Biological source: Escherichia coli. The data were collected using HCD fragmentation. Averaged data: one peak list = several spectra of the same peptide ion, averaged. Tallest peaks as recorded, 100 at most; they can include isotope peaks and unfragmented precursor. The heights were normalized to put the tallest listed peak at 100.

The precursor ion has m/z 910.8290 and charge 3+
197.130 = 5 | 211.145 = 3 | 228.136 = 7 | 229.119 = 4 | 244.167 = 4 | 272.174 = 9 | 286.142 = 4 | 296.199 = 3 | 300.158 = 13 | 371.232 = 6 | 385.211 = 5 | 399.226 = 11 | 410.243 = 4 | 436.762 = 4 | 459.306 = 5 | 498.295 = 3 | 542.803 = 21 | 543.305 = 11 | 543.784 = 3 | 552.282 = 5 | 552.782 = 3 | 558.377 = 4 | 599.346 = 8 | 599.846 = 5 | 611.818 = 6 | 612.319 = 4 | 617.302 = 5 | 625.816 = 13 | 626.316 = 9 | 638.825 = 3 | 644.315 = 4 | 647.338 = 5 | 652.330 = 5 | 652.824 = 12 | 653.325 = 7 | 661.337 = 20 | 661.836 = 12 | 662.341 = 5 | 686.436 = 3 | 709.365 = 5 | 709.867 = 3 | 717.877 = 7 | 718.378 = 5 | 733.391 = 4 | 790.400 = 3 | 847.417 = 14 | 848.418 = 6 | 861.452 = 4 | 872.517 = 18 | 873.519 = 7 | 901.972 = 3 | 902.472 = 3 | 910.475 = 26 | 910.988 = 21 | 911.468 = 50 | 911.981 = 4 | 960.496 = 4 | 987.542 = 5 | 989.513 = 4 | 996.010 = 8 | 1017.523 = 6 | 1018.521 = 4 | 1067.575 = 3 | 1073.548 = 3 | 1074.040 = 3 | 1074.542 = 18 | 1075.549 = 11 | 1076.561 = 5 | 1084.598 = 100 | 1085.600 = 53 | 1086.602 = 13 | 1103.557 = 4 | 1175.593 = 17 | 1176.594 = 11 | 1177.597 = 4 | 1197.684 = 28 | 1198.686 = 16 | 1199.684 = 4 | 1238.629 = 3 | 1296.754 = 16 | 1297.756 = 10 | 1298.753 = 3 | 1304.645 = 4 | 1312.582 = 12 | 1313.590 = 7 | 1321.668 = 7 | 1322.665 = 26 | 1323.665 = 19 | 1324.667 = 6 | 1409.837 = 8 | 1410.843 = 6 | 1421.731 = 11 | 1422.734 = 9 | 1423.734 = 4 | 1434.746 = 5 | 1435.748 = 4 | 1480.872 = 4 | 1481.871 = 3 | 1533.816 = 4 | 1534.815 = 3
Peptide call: LNTEKFQQNFALVLPDWQVGVKR
Match probability: 0.99
PTMs: none; Elemental formula: C126H196N34O34; Matched intensity: 57%; Backbone bonds with an ion: 15 of 22; Residues the ladder does not order: L1-N2, T3-F6, G20-R23
Peaks accounted for:
459.306  y4
558.377  y5
686.436  y6
872.517  y7
436.762  y7^2+
987.542  y8
1084.598  y9
542.803  y9^2+
1197.684  y10
599.346  y10^2+
1296.754  y11
1409.837  y12
1480.872  y13
228.136  b2
733.391  b6
861.452  b7
989.513  b8
1103.557  b9
552.282  b9^2+
625.816  b10^2+
1321.668  b11
661.337  b11^2+
1434.746  b12
717.877  b12^2+
1533.816  b13
1067.575  y9-NH3
617.302  b10-NH3^2+
1304.645  b11-NH3
652.330  b11-H2O^2+
652.824  b11-NH3^2+
709.365  b12-NH3^2+
1075.549  a9
211.145  int LP
543.305  y9^2+ isotope
552.782  b9^2+ isotope
599.846  y10^2+ isotope
626.316  b10^2+ isotope
653.325  b11-NH3^2+ isotope
661.836  b11^2+ isotope
662.341  b11^2+ 2nd isotope
709.867  b12-NH3^2+ isotope
718.378  b12^2+ isotope
873.519  y7 isotope
1076.561  a9 isotope
1085.600  y9 isotope
1086.602  y9 2nd isotope
1198.686  y10 isotope
1199.684  y10 2nd isotope
1297.756  y11 isotope
1298.753  y11 2nd isotope
1410.843  y12 isotope
1435.748  b12 isotope
1481.871  y13 isotope
1534.815  b13 isotope